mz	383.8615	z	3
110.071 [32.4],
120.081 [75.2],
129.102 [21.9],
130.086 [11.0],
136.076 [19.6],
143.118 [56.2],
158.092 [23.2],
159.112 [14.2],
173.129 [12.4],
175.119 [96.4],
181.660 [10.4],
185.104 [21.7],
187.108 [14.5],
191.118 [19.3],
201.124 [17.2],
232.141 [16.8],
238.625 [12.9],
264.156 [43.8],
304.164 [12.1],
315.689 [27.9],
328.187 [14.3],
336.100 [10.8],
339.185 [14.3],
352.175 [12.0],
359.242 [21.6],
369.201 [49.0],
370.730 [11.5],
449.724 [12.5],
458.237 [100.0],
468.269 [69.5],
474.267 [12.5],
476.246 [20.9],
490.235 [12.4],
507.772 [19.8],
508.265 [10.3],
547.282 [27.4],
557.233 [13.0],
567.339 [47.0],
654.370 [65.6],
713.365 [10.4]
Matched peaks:
175.119	y1
359.242	y3
474.267	y4
315.689	y5++
490.235	y8++
158.092	y1-NH3
458.237	y8-CH4SO++
143.118	a2
First choice: AVSM(ox)DRDALR
Reliability: confident
Alternative assignments: -
Theoretical neutral mass: 1148.5608 Da
Precursor error: +1.6 ppm
Explained intensity: 31%
Bond coverage: 5 of 9
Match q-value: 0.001
Species: Mycobacterium tuberculosis
Order not shown by the fragments: A1-V2, S3-D5, A8-L9

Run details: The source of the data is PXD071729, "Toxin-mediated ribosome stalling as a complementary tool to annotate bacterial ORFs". The sample material stems from Mycobacterium tuberculosis H37Rv. Peptides were produced with trypsin as the protease. The measurements were made on Orbitrap Eclipse.